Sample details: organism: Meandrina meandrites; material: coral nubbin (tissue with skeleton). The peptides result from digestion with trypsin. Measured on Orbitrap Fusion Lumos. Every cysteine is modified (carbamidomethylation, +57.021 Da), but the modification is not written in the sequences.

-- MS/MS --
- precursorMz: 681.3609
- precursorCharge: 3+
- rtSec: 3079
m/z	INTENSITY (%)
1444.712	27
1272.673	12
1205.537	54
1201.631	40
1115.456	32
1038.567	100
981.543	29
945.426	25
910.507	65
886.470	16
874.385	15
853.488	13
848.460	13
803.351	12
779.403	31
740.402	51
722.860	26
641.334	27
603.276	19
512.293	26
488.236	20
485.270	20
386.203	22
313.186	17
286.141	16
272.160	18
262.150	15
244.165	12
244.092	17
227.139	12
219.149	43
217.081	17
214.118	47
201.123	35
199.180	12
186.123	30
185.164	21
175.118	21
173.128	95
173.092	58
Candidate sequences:
1) TAVNVIGDAYGAGIVEHLSR, 0.99
Modifications: none; Calculated mass: 2041.0593 Da; Mass error: +0.8 ppm; Bonds covered: 16 of 19; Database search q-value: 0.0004; Precursor neutral mass: 2041.061 Da
Fragment matches:
175.118 → y_1
262.150 → y_2
512.293 → y_4
641.334 → y_5
740.402 → y_6
853.488 → y_7
910.507 → y_8
981.543 → y_9
1038.567 → y_10
1201.631 → y_11
1272.673 → y_12
1444.712 → y_14
722.860 → y_14++
779.403 → y_15++
173.092 → b_2
272.160 → b_3
386.203 → b_4
485.270 → b_5
244.165 → a_3
173.128 → int(LS-CO)
186.123 → int(VN-CO)
201.123 → int(LS)
214.118 → int(VN)
244.092 → int(GDA)
286.141 → int(IGD)
313.186 → int(VNV)